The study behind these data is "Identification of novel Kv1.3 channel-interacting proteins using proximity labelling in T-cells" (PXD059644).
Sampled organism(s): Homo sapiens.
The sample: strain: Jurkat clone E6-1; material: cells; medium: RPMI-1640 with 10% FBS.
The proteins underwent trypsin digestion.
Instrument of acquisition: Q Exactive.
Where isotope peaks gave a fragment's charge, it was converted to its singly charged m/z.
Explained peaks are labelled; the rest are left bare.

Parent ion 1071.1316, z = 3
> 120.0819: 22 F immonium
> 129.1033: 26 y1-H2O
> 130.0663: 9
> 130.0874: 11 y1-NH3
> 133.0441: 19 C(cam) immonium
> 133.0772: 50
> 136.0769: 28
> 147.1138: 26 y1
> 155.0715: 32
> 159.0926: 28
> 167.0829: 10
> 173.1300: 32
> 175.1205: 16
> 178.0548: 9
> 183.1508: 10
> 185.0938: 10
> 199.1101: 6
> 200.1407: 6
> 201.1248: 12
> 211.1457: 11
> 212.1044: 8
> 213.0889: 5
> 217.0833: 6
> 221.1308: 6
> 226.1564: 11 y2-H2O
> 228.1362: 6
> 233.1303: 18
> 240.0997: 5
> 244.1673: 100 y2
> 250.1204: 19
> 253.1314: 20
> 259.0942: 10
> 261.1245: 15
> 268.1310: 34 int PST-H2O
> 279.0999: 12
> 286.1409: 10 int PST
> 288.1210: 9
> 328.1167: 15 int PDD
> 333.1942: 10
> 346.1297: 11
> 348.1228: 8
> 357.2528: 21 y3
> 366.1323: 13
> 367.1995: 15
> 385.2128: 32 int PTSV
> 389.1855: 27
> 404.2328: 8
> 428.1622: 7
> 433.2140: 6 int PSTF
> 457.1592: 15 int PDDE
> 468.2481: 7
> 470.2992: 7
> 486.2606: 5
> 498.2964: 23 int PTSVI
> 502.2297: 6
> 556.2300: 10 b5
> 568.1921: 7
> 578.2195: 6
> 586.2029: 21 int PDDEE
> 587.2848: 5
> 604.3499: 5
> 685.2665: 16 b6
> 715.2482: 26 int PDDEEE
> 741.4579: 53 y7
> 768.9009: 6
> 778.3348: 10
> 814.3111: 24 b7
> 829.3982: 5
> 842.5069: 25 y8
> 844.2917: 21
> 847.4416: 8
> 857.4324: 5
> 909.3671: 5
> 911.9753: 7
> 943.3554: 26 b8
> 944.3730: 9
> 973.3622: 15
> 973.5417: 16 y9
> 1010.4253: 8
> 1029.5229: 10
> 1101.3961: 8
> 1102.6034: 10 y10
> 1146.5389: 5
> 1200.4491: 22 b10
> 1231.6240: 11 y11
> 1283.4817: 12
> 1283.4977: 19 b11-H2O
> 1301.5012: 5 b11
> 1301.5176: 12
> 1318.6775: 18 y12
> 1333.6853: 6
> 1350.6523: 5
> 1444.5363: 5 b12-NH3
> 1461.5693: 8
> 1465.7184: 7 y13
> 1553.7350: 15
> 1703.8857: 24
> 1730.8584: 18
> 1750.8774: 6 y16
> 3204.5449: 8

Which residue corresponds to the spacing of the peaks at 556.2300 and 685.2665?
The observed gap, 129.0365, agrees with the residue mass of glutamate (E), 129.0426.

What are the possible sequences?
* VPDDEEEEEQTC[Carbamidomethyl]PSTFSEEMTPTSVIPK 99%

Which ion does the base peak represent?
At m/z 244.1673 the ion is y2, which denotes the last 2 residues (PK), charge 1+.